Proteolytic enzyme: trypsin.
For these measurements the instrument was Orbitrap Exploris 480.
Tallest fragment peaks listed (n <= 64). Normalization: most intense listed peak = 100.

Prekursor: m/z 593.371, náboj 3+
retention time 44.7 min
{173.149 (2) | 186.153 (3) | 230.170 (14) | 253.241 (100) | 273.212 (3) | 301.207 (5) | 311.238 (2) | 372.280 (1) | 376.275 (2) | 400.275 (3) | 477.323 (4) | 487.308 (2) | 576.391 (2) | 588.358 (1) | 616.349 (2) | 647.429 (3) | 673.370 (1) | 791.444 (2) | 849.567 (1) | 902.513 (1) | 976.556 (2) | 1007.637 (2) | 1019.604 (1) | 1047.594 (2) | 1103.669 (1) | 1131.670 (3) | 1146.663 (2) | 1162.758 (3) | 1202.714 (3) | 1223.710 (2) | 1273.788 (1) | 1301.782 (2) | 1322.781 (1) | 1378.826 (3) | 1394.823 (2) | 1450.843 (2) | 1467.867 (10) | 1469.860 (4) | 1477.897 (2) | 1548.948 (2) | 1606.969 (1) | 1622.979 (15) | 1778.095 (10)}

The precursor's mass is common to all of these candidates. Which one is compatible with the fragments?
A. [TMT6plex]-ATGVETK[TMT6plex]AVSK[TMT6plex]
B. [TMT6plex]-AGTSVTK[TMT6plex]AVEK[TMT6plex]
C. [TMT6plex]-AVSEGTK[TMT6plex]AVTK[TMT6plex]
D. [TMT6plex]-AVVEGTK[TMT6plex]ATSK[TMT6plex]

C, sequence [TMT6plex]-AVSEGTK[TMT6plex]AVTK[TMT6plex]. Counting the matched b and y ions gives 3 for A, 5 for B, 15 for C and 5 for D.

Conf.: firm
Fragment assignments:
230.170 cleaved tag
273.212 a1
301.207 b1
372.280 a2
376.275 y1
400.275 b2
477.323 y2
487.308 b3
576.391 y3
588.358 a4
616.349 b4
647.429 y4
673.370 b5
1131.670 b7
1162.758 y7
1202.714 b8
1273.788 y8-18
1301.782 b9
1378.826 y9
1477.897 y10
1778.095 parent